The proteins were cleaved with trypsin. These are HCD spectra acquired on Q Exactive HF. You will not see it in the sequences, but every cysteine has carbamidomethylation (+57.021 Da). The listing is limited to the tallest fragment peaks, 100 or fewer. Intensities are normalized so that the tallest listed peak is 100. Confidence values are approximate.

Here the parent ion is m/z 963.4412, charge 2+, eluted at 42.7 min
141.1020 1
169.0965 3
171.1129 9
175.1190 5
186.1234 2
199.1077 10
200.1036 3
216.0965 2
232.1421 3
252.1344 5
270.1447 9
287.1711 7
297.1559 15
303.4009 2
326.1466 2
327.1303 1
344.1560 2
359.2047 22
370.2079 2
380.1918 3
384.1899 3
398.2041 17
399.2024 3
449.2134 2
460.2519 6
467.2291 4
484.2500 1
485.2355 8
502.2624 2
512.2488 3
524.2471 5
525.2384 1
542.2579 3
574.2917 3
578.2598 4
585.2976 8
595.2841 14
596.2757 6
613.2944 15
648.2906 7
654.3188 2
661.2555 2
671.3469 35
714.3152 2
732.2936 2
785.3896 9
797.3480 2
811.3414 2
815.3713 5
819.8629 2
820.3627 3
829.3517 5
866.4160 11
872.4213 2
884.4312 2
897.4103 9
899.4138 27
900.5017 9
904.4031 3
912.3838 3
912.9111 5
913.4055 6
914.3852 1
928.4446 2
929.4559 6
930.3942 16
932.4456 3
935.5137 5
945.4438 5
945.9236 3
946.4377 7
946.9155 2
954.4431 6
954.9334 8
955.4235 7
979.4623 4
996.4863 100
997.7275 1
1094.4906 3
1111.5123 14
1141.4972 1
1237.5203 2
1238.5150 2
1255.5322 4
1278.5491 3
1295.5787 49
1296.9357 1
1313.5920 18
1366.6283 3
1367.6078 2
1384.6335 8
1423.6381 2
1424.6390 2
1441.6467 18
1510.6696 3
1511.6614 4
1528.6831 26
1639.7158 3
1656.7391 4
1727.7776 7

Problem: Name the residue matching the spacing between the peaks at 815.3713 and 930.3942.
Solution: A gap of 115.0229 fits aspartate (D), residue mass 115.0269.

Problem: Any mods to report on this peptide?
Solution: Yes, record oxidation on W8.

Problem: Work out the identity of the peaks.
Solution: 996.4863 [y9]; 1295.5787 [y11-18]; 671.3469 [y6]; 1528.6831 [y14]; 359.2047 [y3]; 1313.5920 [y11]; 1441.6467 [y13]; 398.2041 [b4]; 930.3942 [b9]; 297.1559 [internal PAQ]; 613.2944 [b7]; 1111.5123 [y10]; 595.2841 [b7-18]; 199.1077 [b2]; 270.1447 [b3]; 785.3896 [y7]; 171.1129 [a2]; 954.9334 [parent-17^2+]; 585.2976 [a7]; 485.2355 [b5]; 1384.6335 [y12]; 648.2906 [y11-18^2+]; 1727.7776 [y16]; 954.4431 [parent-18^2+]; 913.4055 [y17^2+ 13C]; 460.2519 [y4]; 524.2471 [b6-18]; 175.1190 [y1]; 252.1344 [b3-18]; 815.3713 [b8]; 912.9111 [y17^2+]; 979.4623 [y9-17]; 1656.7391 [y15]; 1511.6614 [y14-17]; 467.2291 [b5-18]; 1255.5322 [b12]; 512.2488 [internal PAQSGA]; 384.1899 [internal PAQS]; 912.3838 [b9-18]; 1510.6696 [y14-18]; 1639.7158 [y15-17]; 542.2579 [b6]; 380.1918 [b4-18]; 169.0965 [internal PA]; 200.1036 [internal AQ]; 1094.4906 [y10-17]; 820.3627 [y15-17^2+]; 574.2917 [y5]; 904.4031 [y17-17^2+]; 370.2079 [a4]; 1238.5150 [b12-17]; 216.0965 [internal QS]; 344.1560 [internal AQSG]; 326.1466 [internal PNN]; 1367.6078 [y12-17]; 1424.6390 [y13-18 13C]; 654.3188 [y6-17]; 1237.5203 [b12-18]; 819.8629 [y15-18^2+]; 1423.6381 [y13-18]; 327.1303 [internal DPN]; 1141.4972 [b11]; 141.1020 [internal PA-28]

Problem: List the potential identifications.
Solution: TPAQSGAW[Oxidation]DPNNPNTPSR
Confidence: 90%

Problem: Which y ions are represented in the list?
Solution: y1, y3, y4, y5, y6, y7, y9, y10, y11, y12, y13, y14, y15, y16 and y17.